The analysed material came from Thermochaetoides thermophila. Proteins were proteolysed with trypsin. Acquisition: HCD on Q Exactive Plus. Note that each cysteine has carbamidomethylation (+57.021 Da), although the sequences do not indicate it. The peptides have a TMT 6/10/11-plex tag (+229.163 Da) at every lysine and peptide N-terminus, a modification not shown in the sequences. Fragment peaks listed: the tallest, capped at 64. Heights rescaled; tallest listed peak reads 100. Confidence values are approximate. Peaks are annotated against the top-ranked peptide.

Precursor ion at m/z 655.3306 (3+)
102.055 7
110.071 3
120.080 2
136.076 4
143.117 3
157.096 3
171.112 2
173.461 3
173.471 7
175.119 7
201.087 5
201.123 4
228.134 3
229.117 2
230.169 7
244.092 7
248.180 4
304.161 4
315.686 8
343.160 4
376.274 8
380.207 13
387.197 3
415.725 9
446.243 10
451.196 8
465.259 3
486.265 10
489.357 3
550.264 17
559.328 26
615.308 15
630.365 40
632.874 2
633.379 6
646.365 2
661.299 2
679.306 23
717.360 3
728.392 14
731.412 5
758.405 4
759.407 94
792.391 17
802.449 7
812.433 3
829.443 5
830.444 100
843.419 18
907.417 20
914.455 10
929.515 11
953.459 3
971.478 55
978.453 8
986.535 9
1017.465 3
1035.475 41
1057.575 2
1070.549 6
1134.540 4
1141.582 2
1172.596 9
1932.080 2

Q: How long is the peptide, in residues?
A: Length: 16 residues.

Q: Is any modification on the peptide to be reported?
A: Yes, list oxidation on M14.

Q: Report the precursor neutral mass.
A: 1962.970 Da = 3 × (m/z − 1.00728).

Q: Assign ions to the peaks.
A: 175.119 y1, 304.161 y2, 451.196 y3, 550.264 y4, 679.306 y5, 792.391 y6, 907.417 y7, 978.453 y8, 1035.475 y9, 1134.540 y10, 446.243 b2, 559.328 b3, 630.365 b4, 759.407 b5, 830.444 b6, 929.515 b7, 986.535 b8, 1057.575 b9, 1172.596 b10, 387.197 y3-CH4SO, 486.265 y4-CH4SO, 615.308 y5-CH4SO, 661.299 y5-H2O, 728.392 y6-CH4SO, 843.419 y7-CH4SO, 914.455 y8-CH4SO, 971.478 y9-CH4SO, 1017.465 y9-H2O, 1070.549 y10-CH4SO, 1141.582 y11-CH4SO, 812.433 b6-H2O, 731.412 a5, 802.449 a6, 143.117 int. AV-CO, 157.096 int. VG, 171.112 int. AV, 201.087 int. AE, 201.123 int. DL-CO, 228.134 int. AVG, 229.117 int. DL, 244.092 int. GAD, 343.160 int. VGAD, 102.055 imm E, 230.169 cleaved tag

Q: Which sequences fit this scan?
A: TDLAEAVGADLEVM[+15.9949]ER, 99%

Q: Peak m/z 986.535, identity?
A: m/z 986.535 represents b8, namely the first 8 residues (TDLAEAVG), charge 1+.